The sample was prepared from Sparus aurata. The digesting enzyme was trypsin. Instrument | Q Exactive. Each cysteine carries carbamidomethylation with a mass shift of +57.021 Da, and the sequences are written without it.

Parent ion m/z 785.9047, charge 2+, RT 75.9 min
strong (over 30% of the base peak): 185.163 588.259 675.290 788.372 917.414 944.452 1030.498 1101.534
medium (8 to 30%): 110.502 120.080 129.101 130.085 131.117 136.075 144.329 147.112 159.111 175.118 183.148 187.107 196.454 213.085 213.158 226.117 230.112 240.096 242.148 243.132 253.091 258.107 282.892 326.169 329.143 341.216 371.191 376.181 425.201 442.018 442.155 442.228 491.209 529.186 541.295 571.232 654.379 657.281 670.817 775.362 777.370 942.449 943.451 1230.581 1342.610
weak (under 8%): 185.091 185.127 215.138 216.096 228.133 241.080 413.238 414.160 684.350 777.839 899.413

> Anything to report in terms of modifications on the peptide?
No, there is none to report.

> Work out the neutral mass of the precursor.
Subtract 1.00728 from the m/z and multiply the result by 2: 1569.795 Da.

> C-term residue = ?
Lysine (K)

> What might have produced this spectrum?
VLQEALEISPDNDK (0.99)

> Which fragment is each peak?
  129.101 y1-H2O+
  130.085 y1-NH3+
  147.112 y1+
  185.091 int(SP)
  185.127 int(AL)
  185.163 a2+
  213.085 int(PD)
  213.158 b2+
  215.138 int(LE-CO)
  230.112 int(QE-CO)
  240.096 int(QE-H2O)
  242.148 int(LQ)
  243.132 int(LE)
  258.107 int(QE)
  329.143 int(QEA)
  341.216 b3+
  371.191 int(LQE)
  376.181 y3+
  414.160 int(SPDN)
  442.155 int(PDND)
  442.228 int(LQEA)
  491.209 y4+
  541.295 b5+
  571.232 y5-NH3+
  588.259 y5+
  654.379 b6+
  657.281 y6-H2O+
  670.817 y12-H2O++
  675.290 y6+
  788.372 y7+
  899.413 y8-H2O+
  917.414 y8+
  1030.498 y9+
  1101.534 y10+
  1230.581 y11+

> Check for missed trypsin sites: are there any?
No.

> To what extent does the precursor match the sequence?
The computed m/z is 785.9016; the error is therefore +4.0 ppm.

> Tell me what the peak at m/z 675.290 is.
m/z 675.290 is assigned as y6+, that is, the last 6 residues (SPDNDK), charge 1+.